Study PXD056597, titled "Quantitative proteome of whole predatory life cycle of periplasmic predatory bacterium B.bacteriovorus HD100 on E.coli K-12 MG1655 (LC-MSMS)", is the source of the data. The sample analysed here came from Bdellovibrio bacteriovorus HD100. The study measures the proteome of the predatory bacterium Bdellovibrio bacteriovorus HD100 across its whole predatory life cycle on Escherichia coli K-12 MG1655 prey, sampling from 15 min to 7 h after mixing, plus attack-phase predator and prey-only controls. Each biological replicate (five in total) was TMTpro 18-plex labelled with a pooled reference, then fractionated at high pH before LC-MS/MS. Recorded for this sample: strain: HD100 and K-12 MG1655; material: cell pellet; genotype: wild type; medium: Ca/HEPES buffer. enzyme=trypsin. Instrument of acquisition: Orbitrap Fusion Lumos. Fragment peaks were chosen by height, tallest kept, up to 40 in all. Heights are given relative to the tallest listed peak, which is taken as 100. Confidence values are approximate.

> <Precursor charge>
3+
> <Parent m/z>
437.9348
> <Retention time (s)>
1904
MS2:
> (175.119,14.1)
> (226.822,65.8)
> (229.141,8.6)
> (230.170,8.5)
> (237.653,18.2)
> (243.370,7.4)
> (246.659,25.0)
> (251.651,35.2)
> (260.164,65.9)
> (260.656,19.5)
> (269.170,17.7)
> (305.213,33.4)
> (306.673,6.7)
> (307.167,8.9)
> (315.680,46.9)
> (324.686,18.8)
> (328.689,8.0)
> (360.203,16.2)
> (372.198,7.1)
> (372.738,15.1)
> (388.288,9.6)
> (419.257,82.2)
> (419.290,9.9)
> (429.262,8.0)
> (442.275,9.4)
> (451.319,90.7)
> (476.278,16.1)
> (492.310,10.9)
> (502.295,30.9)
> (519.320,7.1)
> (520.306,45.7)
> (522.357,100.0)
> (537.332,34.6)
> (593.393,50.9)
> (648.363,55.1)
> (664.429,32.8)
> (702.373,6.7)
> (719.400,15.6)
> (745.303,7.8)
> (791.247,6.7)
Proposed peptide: [+304.2071]-NTQAAAK[+304.2071]
Probability correct: 0.99
Modifications: a TMTpro tag on the N-terminus and a TMTpro tag on K7
Chemical formula: C44[13C]14H100N12[15N]4O17
Theoretical neutral mass: 1310.7803 Da
Precursor mass error: +1.7 ppm
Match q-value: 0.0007
Protein: Adventurous gliding motility protein U (Bd2374, Q6MKL4)
Taxon: Bdellovibrio bacteriovorus
Stretches of unproven order: none
Fragment annotation: 451.319 (y1); 522.357 (y2); 593.393 (y3); 664.429 (y4); 419.257 (b1); 520.306 (b2); 648.363 (b3); 719.400 (b4); 502.295 (b2-H2O); 702.373 (b4-NH3); 492.310 (a2); 305.213 (tag ion)